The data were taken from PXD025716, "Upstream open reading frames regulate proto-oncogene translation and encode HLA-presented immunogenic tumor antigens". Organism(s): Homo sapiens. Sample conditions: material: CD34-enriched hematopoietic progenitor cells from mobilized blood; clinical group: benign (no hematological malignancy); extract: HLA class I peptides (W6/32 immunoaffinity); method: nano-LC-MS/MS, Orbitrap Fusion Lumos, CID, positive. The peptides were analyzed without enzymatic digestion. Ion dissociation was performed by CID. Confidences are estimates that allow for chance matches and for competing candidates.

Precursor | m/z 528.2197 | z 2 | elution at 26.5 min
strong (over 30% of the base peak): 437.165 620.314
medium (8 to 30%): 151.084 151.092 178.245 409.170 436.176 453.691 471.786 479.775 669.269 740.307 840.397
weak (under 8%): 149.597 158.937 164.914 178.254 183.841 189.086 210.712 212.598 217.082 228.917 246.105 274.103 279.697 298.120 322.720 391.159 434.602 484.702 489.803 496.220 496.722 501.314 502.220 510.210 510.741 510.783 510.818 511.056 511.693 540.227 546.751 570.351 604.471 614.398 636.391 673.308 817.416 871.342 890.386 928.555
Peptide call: SPMAERSM[+15.9949]M
How sure: 50%
Other candidates: SPMAERSMM[+15.9949] - 40%
Protein: Protein SON (SON, P18583)
Peak annotations (first sequence): b3-H2O 298.120 | y7^2 436.176 | b8^2 453.691 | y8^2 484.702 | precursor-CH4SO^2 496.220 | y4 540.227 | y5 669.269 | y6 740.307 | y7 871.342